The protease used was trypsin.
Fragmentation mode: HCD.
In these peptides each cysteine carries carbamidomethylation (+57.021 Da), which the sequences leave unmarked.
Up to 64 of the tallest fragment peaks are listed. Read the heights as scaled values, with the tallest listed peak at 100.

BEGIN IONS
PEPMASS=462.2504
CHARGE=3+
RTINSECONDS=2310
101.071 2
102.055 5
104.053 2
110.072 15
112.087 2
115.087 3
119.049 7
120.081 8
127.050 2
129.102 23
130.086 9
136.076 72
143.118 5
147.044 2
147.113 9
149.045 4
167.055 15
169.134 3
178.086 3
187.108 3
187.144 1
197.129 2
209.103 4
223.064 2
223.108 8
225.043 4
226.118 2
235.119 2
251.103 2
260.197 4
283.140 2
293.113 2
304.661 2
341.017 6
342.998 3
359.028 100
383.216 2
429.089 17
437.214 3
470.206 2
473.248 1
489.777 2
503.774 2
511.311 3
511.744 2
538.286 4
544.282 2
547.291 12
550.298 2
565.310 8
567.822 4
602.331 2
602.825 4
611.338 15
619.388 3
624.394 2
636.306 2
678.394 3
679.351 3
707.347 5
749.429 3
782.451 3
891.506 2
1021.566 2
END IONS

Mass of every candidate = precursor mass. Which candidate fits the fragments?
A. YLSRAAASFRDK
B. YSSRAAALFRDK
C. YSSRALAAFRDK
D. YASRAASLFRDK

The answer is B, YSSRAAALFRDK.

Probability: 99%
Peak assignments: 112.087 is R-17 immonium, 120.081 is F immonium, 129.102 is y1-18, 130.086 is y1-17, 136.076 is Y immonium, 147.113 is y1, 223.108 is a2, 251.103 is b2, 283.140 is b5(2+), 565.310 is y4, 567.822 is y10(2+), 602.331 is y11-18(2+), 602.825 is y11-17(2+), 611.338 is y11(2+), 636.306 is b6, 678.394 is y5, 679.351 is a7, 707.347 is b7, 749.429 is y6, 891.506 is y8